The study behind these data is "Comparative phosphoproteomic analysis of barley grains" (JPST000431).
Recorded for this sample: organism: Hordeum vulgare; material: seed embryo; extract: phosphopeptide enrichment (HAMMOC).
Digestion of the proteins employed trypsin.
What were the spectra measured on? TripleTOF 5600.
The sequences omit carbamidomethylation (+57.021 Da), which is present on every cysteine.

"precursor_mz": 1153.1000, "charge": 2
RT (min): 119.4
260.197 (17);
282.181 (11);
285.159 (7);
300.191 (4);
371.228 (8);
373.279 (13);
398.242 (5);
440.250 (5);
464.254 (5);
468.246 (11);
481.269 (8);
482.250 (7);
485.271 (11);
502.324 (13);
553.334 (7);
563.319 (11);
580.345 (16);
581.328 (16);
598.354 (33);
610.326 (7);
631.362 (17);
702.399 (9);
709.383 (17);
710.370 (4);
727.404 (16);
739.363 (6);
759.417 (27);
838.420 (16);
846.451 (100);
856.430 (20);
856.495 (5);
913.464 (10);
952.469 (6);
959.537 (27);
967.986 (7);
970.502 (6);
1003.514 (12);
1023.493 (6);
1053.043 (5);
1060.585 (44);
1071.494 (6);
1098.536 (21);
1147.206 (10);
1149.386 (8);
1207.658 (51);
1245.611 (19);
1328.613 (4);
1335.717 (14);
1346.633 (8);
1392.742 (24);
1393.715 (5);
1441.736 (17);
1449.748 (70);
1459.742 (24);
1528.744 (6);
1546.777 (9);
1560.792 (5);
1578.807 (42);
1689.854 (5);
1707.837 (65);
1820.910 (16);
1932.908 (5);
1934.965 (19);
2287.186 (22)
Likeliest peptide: VTVANIEEGGQFTISGAEEILK
Confidence: very high
Modified residues: none
Chemical formula: C101H165N25O36
Order taken from the database: V1-T2, L21-K22
What each peak is: 846.451 is y8 | 1449.748 is y14 | 1707.837 is y16 | 1207.658 is y11 | 1060.585 is y10 | 1578.807 is y15 | 598.354 is b6 | 959.537 is y9 | 759.417 is y7 | 1459.742 is b14 | 1392.742 is y13 | 1098.536 is b11 | 856.430 is b8 | 1934.965 is y18 | 1245.611 is b12 | 1441.736 is b14-H2O | 631.362 is y5 | 709.383 is b7-H2O | 260.197 is y2 | 727.404 is b7 | 1820.910 is y17 | 581.328 is b6-NH3 | 838.420 is b8-H2O | 580.345 is b6-H2O | 1335.717 is y12 | 502.324 is y4 | 373.279 is y3 | 1003.514 is y19^2 | 468.246 is b5-NH3 | 282.181 is b3-H2O | 485.271 is b5 | 913.464 is b9 | 1546.777 is b15 | 702.399 is y6 | 1346.633 is b13 | 371.228 is b4 | 967.986 is y18^2 | 952.469 is b10-H2O | 1528.744 is b15-H2O | 970.502 is b10 | 1932.908 is b19 | 1053.043 is y20^2 | 1689.854 is y16-H2O | 1560.792 is y15-H2O | 710.370 is b7-NH3 | 300.191 is b3